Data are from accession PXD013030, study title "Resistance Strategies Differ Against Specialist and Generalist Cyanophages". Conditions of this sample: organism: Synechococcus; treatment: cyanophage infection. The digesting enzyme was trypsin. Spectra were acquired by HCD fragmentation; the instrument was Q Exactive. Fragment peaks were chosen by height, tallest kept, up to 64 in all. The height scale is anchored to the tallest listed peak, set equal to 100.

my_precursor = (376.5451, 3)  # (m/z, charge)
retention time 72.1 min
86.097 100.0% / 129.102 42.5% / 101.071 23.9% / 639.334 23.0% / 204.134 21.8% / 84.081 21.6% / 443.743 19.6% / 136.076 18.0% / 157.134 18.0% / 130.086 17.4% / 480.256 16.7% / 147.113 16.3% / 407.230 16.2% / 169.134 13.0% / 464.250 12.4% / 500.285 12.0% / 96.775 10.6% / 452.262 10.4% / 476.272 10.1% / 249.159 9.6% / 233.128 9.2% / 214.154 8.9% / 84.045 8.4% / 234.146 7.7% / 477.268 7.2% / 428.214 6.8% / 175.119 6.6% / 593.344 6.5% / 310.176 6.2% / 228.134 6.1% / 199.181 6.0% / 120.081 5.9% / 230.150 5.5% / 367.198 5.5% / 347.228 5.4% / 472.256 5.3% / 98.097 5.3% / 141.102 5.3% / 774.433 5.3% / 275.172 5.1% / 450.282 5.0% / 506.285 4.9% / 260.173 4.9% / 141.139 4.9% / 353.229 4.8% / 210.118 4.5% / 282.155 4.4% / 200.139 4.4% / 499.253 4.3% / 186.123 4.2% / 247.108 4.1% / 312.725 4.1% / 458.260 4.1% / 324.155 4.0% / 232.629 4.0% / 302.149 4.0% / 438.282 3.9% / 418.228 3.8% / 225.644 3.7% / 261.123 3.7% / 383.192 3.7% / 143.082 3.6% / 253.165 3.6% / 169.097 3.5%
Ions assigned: y1 +K at 147.113 | y2 +Y at 310.176 | y3 +P at 407.230 | y7²⁺ at 443.743 | y8²⁺ +I at 500.285 | y1-H2O at 129.102 | y1-NH3 at 130.086 | a1 at 101.071 | a2 at 214.154 | PPE internal at 324.155 | RPPE internal at 480.256 | immonium E-H2O at 84.045 | immonium K-NH3 at 84.081 | immonium L/I at 86.097 | immonium Y at 136.076
Candidate sequences:
1. [Carbamidomethyl]-AIRPPEPYK | fair
Neutral mass: 1126.613 Da